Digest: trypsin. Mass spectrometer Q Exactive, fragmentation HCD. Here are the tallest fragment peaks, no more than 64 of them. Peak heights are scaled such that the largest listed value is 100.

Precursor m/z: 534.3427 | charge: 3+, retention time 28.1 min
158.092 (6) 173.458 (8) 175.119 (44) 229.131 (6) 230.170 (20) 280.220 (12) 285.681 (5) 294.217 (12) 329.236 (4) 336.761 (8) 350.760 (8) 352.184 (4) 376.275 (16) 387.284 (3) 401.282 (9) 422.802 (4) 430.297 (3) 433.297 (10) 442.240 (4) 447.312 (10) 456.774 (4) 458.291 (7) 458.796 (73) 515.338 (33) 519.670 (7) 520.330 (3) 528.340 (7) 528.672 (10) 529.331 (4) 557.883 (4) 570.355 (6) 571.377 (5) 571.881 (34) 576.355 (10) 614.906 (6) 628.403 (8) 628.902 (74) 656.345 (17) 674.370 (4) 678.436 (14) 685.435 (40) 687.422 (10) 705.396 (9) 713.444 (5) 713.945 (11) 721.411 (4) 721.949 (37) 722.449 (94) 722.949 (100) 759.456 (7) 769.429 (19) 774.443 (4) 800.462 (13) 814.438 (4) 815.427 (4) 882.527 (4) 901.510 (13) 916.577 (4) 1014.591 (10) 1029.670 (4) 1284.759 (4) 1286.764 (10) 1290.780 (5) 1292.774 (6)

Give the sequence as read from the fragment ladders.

The precursor m/z of 534.3427 at charge 3+ translates to a neutral mass of 1600.006 Da.

y ions in order from the C-terminus, measured from water plus a proton (19.018):
y1 175.119: +156.101 = R
y(n) 685.435: +510.316 = unidentified residues
y(n) 800.462: +115.027 = D
y(n) 901.510: +101.048 = T
y(n) 1014.591: +113.081 = L/I
Difference between MH+ and the last y ion: 586.42 = K(+229.16) with the terminal +229.16

The b ions, taken from the N-terminus, build up from a proton (1.007):
b(n) 916.577: +915.570 = unidentified residues
b(n) 1029.670: +113.093 = L/I

b 1029.670 plus y 175.119 differs from the neutral mass plus two protons by 397.23 = unidentified residues

These singly charged ions give only part of the sequence: (tmt)-K(tmt)LTDL[397.23 Da]R. Mass does not tell L from I, so L stands for either.

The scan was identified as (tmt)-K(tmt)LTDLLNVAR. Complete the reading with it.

LNVA weighs 397.233, for the gap of 397.23.
Whole peptide: calculated 1600.008 Da, measured 1600.006.

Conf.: firm, 99%
Annotation: 158.09 y1-NH3, 175.12 y1, 229.13 y2-NH3, 230.17 whole tag, 294.22 b1²⁺, 350.76 b2²⁺, 401.28 b3²⁺, 442.24 y4-NH3, 458.80 b4²⁺, 515.34 b5²⁺, 528.34 precursor-H2O³⁺, 528.67 precursor-NH3³⁺, 571.88 b6²⁺, 628.90 b7²⁺, 678.44 b8²⁺, 685.44 y6, 800.46 y7, 901.51 y8, 916.58 b4, 1014.59 y9, 1029.67 b5